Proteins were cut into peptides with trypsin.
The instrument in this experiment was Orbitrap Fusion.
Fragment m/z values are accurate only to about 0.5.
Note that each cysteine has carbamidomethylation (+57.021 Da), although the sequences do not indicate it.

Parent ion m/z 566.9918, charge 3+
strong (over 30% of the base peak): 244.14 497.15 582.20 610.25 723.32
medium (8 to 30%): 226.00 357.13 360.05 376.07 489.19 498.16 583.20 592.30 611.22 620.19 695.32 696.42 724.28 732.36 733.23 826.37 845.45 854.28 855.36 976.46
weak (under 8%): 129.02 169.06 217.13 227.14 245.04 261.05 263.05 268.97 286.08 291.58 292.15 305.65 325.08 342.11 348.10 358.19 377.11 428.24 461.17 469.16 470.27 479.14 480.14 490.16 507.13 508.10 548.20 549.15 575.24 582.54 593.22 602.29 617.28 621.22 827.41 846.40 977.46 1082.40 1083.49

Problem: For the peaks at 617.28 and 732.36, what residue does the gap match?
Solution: The distance between the peaks is 115.08, which fits the residue mass of aspartate (D), 115.03.

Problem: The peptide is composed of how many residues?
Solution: The peptide is 14 residues long.

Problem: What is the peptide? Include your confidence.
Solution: ERPNLIMLDFLLPK - confident, 99%

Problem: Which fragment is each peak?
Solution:
- 610.25: b5
- 723.32: b6
- 497.15: b4
- 244.14: y2
- 611.22: b5 iso1
- 854.28: b7
- 732.36: y6
- 695.32: a6
- 724.28: b6 iso1
- 976.46: y8
- 489.19: y8^2
- 845.45: y7
- 357.13: y3
- 826.37: a7
- 733.23: y6 iso1
- 855.36: b7 iso1
- 592.30: b5-H2O
- 498.16: b4 iso1
- 226.00: y2-H2O
- 479.14: b4-H2O
- 1082.40: b9
- 129.02: y1-H2O
- 617.28: y5
- 977.46: y8 iso1
- 1083.49: b9 iso1
- 846.40: y7 iso1
- 286.08: b2
- 305.65: b5^2
- 469.16: a4
- 358.19: y3 iso1

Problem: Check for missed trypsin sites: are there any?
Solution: None.

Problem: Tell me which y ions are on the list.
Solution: y2, y3, y5, y6, y7 and y8.

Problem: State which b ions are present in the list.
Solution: b2, b4, b5, b6, b7 and b9.

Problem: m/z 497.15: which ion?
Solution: That peak, m/z 497.15, is b4: the first 4 residues (ERPN), charge 1+.